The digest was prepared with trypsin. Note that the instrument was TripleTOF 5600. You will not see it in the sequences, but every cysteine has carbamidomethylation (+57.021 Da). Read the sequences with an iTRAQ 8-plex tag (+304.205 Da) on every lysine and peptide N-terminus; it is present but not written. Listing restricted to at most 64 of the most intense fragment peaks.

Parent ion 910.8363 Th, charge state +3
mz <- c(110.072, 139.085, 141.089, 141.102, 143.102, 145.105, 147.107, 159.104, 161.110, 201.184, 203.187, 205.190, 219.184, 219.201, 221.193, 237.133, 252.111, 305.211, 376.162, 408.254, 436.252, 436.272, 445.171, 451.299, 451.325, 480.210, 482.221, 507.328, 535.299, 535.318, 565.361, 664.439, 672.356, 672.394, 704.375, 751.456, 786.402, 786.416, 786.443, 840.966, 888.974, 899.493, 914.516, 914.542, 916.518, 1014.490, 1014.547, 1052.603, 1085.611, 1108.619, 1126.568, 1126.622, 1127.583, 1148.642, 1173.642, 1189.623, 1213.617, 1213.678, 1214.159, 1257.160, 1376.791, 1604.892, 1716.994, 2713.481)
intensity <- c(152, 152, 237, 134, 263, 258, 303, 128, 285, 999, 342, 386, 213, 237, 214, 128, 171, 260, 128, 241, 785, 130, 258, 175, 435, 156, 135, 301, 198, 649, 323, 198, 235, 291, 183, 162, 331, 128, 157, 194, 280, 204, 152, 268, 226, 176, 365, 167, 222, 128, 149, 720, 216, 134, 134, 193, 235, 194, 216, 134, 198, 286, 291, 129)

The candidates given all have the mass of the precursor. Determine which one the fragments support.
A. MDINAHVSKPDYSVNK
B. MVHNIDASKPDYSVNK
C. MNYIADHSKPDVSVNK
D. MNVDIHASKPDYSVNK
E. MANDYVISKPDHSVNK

B; MVHNIDASKPDYSVNK. How many b and y ions match? 8 for A, 14 for B, 5 for C, 10 for D and 5 for E.

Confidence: 99%
Fragment assignments: 110.072 -> H immonium, 305.211 -> intact tag, 408.254 -> a1, 436.252 -> b1, 451.325 -> y1, 507.328 -> a2, 535.318 -> b2, 565.361 -> y2, 664.439 -> y3, 751.456 -> y4, 786.416 -> b4, 899.493 -> b5, 914.516 -> y5, 916.518 -> y11(2+), 1014.547 -> b6, 1126.622 -> y7, 1604.892 -> b9, 1716.994 -> y10